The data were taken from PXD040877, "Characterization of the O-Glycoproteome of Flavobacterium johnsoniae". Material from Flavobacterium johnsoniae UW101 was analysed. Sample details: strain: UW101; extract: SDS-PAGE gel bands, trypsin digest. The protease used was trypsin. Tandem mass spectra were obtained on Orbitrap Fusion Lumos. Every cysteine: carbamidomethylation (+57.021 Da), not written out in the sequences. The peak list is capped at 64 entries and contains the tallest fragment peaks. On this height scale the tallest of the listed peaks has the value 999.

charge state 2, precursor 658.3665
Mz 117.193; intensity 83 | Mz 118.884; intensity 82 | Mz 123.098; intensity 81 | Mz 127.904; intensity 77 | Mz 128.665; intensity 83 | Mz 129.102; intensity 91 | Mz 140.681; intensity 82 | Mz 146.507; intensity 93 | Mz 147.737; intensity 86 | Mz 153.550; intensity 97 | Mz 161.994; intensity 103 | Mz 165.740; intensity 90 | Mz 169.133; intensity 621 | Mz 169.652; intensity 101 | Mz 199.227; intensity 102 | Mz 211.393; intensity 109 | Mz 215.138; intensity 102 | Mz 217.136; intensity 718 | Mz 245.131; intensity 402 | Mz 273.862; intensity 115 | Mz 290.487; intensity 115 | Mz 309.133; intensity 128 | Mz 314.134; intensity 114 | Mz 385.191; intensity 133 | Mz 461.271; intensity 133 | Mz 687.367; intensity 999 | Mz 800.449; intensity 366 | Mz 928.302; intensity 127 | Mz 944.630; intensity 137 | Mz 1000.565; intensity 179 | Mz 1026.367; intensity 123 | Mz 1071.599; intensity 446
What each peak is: 129.102 is y1-H2O, 217.136 is a2, 245.131 is b2, 314.134 is int PES, 385.191 is b4-H2O, 461.271 is y4, 687.367 is y6, 800.449 is y7, 1000.565 is y9, 1071.599 is y10
Assignment: LMASLLPESLNK (0.90)
PTMs: none; Chemical formula: C58H102N14O18S; Calculated monoisotopic mass: 1314.7217 Da; Mass error: -2.5 ppm; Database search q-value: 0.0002; From protein: Aminotransferase (Fjoh_2591, A5FGQ7); Location: 87-98; Taxon: Flavobacterium johnsoniae; Observed mass: 1314.718 Da; Stretches of unproven order: L1-M2, S4-L5, P7-E8, S9-K12